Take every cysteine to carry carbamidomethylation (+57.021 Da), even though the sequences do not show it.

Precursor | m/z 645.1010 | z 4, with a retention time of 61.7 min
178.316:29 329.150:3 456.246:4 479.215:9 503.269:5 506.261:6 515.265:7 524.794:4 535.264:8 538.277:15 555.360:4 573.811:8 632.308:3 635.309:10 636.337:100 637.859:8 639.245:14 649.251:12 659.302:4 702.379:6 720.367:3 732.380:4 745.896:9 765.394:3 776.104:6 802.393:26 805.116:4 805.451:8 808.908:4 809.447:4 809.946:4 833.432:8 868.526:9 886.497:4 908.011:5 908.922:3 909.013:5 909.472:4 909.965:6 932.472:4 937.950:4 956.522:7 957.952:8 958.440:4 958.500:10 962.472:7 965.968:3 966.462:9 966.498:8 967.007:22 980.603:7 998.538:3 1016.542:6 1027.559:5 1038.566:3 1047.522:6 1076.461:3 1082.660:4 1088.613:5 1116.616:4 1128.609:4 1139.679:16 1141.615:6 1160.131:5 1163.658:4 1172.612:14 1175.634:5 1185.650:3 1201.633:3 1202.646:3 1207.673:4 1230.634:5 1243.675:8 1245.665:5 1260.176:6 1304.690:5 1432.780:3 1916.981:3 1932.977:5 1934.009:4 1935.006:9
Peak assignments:
765.394: z(7)+
1088.613: z(10)+ +LLP
1175.634: z(11)+ +S
1304.690: z(12)+ +E
1432.780: z(13)+ +K
1038.566: z(18)++
1116.616: z(19)++ +R
1160.131: z(20)++ +S
503.269: c(4)+
573.811: c(9)++
637.859: c(10)++ +K
702.379: c(11)++ +E
745.896: c(12)++ +S
1163.658: c(20)++
776.104: c(20)+++
805.116: c(21)+++ +S
908.011: y(16)-NH3++
956.522: y(17)-NH3++
805.451: c(21)+++ M+1
Possible identities:
* NQSRYPRINKESLLPVAKDVSY - 90%
Formula: C114H185N33O35
Calculated mass: 2576.3711 Da
Intensity explained: 16%
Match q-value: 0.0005
Protein: UTP--glucose-1-phosphate uridylyltransferase (UGP2, Q16851)
Order not shown by the fragments: N1-Q2, Y5-N9, L13-P15, V16-V20

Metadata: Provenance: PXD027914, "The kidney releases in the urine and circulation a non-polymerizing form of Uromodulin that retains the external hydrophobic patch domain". Species of origin: Homo sapiens. Experimental condition: method: Orbitrap Fusion Lumos, chymotrypsin digest, EThcD. The digestion used chymotrypsin. Fragmented by EThcD.